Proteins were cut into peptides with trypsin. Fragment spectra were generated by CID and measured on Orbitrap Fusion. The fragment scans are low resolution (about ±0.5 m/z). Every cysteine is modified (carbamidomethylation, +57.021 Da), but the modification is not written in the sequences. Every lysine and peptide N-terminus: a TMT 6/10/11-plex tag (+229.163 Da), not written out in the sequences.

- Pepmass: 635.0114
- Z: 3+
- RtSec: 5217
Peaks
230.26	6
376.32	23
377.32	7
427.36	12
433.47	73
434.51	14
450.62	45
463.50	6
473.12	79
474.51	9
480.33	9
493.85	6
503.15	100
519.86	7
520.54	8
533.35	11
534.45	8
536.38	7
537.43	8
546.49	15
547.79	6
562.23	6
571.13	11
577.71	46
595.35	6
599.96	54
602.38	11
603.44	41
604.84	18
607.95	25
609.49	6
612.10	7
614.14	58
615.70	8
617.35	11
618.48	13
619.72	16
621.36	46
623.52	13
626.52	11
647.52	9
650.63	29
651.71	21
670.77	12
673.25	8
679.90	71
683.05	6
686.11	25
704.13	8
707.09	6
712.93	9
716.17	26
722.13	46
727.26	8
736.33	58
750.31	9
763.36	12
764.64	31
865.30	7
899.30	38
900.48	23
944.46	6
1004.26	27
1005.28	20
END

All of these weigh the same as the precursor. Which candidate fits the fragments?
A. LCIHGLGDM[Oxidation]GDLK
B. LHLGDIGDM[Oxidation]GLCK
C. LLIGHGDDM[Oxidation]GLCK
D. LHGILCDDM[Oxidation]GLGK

Answer: D (LHGILCDDM[Oxidation]GLGK). Count of matched b and y ions: 7 for A, 6 for B, 7 for C and 15 for D.

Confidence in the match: confident
Matched peaks:
  433.47 y2 or y6++
  736.33 b11++
  577.71 b8++
  603.44 y4
  764.64 b12++
  650.63 b4
  376.32 y1
  546.49 y3
  618.48 y9-H2O++
  571.13 y8++
  480.33 b2
  750.31 y5
  537.43 b3
  519.86 b7++
  377.32 y1 isotope